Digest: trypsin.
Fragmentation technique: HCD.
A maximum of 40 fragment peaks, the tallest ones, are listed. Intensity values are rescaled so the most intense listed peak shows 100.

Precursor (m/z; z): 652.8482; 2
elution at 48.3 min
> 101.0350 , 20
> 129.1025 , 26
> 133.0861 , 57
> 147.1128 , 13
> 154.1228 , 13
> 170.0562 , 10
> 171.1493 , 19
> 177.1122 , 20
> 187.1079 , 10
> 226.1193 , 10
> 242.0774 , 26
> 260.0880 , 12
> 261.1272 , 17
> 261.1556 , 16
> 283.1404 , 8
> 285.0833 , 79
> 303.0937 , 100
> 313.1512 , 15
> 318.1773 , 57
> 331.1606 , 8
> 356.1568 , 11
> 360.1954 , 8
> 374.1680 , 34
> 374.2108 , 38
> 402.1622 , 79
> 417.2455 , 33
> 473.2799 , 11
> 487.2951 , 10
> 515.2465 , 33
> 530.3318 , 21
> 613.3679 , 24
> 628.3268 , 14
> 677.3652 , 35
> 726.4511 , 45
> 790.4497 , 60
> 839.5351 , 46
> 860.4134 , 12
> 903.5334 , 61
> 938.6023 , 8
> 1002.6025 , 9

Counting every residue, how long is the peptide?
It has 12 residues.

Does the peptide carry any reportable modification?
Reportable modification: yes; carbamylation on the N-terminus and oxidation on M7.

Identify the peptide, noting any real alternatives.
1. (+43.01)-GSDVIIM(+15.99)LVGNK (highly likely, 90%)

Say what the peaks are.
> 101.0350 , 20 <b1>
> 129.1025 , 26 <y1-H2O>
> 133.0861 , 57 <?>
> 147.1128 , 13 <y1>
> 154.1228 , 13 <?>
> 170.0562 , 10 <b2-H2O>
> 171.1493 , 19 <?>
> 177.1122 , 20 <?>
> 187.1079 , 10 <?>
> 226.1193 , 10 <?>
> 242.0774 , 26 <?>
> 260.0880 , 12 <?>
> 261.1272 , 17 <internal IM(+15.99)>
> 261.1556 , 16 <y2>
> 283.1404 , 8 <?>
> 285.0833 , 79 <b3-H2O>
> 303.0937 , 100 <b3>
> 313.1512 , 15 <?>
> 318.1773 , 57 <y3>
> 331.1606 , 8 <?>
> 356.1568 , 11 <?>
> 360.1954 , 8 <internal M(+15.99)LV>
> 374.1680 , 34 <a4>
> 374.2108 , 38 <internal IIM(+15.99)>
> 402.1622 , 79 <b4>
> 417.2455 , 33 <y4>
> 473.2799 , 11 <internal VIIM(+15.99)>
> 487.2951 , 10 <internal IIM(+15.99)L>
> 515.2465 , 33 <b5>
> 530.3318 , 21 <y5>
> 613.3679 , 24 <y6-CH4SO>
> 628.3268 , 14 <b6>
> 677.3652 , 35 <y6>
> 726.4511 , 45 <y7-CH4SO>
> 790.4497 , 60 <y7>
> 839.5351 , 46 <y8-CH4SO>
> 860.4134 , 12 <?>
> 903.5334 , 61 <y8>
> 938.6023 , 8 <y9-CH4SO>
> 1002.6025 , 9 <y9>

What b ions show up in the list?
b1, b3, b4, b5 and b6.

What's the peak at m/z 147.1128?
Assignment for m/z 147.1128: y1, i.e. the last residue (K), charge 1+.